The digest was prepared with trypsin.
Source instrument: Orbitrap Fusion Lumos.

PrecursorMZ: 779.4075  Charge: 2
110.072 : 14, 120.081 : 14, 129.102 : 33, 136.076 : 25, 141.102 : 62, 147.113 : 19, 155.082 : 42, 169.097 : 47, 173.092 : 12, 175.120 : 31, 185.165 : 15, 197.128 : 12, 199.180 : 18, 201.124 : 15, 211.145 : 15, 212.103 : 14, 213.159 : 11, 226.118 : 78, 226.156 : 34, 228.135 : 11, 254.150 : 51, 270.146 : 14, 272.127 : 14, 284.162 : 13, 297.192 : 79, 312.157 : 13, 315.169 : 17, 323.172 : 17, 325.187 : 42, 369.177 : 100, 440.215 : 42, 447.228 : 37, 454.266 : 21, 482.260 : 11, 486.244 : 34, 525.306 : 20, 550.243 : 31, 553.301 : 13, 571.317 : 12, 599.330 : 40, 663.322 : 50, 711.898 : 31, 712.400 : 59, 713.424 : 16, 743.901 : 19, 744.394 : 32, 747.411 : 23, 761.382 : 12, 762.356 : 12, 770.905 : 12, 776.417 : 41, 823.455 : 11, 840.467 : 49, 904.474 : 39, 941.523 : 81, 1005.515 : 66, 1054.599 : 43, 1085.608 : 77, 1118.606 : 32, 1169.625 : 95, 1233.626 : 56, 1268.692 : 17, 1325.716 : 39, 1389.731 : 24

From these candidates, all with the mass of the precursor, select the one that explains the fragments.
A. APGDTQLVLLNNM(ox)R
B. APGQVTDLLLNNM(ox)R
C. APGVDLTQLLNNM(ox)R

C
The counts of b and y ions that match are 8 for A, 8 for B and 15 for C.

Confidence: 99%
Peak assignments:
y1 +R 175.120
y4 +NNM(ox) 550.243
y5 +L 663.322
y6 +L 776.417
y7 +Q 904.474
y8 +T 1005.515
y9 +L 1118.606
y10 +D 1233.626
y12 +GV 1389.731
y13++ +P 743.901
b2 +AP 169.097
b3 +G 226.118
b4 +V 325.187
b5 +D 440.215
b6 +L 553.301
y4-CH4SO 486.244
y5-CH4SO 599.330
y7-CH4SO 840.467
y8-CH4SO 941.523
y9-CH4SO 1054.599
y10-CH4SO 1169.625
y11-CH4SO 1268.692
y12-CH4SO 1325.716
a2 141.102
a4 297.192
a6 525.306
precursor-CH4SO++ 747.411
precursor-NH3++ 770.905
internal-PGV 254.150
internal-GVD 272.127
internal-PGVD 369.177
internal-PGVDL 482.260